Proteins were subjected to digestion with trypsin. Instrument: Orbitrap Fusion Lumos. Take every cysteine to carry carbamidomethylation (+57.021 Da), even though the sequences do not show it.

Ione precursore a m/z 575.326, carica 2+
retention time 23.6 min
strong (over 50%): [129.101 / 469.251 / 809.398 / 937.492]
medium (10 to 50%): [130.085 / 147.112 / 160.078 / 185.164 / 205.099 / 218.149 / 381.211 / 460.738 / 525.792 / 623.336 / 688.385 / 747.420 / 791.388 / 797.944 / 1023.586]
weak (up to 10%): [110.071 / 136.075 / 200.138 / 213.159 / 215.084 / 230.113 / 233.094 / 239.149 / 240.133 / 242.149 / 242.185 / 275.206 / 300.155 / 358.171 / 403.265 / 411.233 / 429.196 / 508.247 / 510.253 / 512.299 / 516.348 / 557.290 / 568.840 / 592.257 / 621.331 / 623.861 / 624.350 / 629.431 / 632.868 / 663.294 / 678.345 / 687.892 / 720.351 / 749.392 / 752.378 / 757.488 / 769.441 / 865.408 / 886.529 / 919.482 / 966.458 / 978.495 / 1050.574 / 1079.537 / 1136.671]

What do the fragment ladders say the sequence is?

Precursor at m/z 575.326 and 2+, hence neutral mass 1148.637 Da.

y series, C-terminal end first, starting from the mass of water plus a proton (19.018):
y1 147.112: +128.094 = K
y2 218.149: +71.037 = A
y3 381.211: +163.062 = Y
y4 510.253: +129.042 = E
y5 623.336: +113.083 = L/I
y6 752.378: +129.042 = E
y7 809.398: +57.020 = G
y8 937.492: +128.094 = K
y9 1050.574: +113.082 = L/I
Between the last y ion and the whole peptide (MH+): 99.07 = V

b ladder as read from the N-terminus, with a proton (1.007) as the base:
b2 213.159: +212.152 = a mass that would fit L/I + V
b 769.441: +556.282 = an unresolved gap
Delta mass, final b ion to full peptide (MH+ minus water): 362.19 = an unresolved gap

Record: peptide VLKGELEYAK, matched; mass 1148.644 Da, calculated. These steps cannot tell L from I.

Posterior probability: 0.99
Fragment annotation:
* 147.112 = y1 +K
* 218.149 = y2 +A
* 381.211 = y3 +Y
* 510.253 = y4 +E
* 623.336 = y5 +L
* 752.378 = y6 +E
* 809.398 = y7 +G
* 937.492 = y8 +K
* 469.251 = y8++
* 1050.574 = y9 +L
* 525.792 = y9++
* 213.159 = b2 +VL
* 769.441 = b7
* 129.101 = y1-H2O
* 130.085 = y1-NH3
* 200.138 = y2-H2O
* 791.388 = y7-H2O
* 919.482 = y8-H2O
* 460.738 = y8-NH3++
* 185.164 = a2
* 242.185 = internal-LK
* 300.155 = internal-GEL
* 429.196 = internal-GELE
* 136.075 = imm Y
Probably co-isolated: MTTQQLHEQILQKK (3+, m/z 575.98): b2 233.094, y2 275.206, y3 403.265, y4 516.348, y5 629.431, y6 757.488, y7 886.529, y8 1023.586, y9 1136.671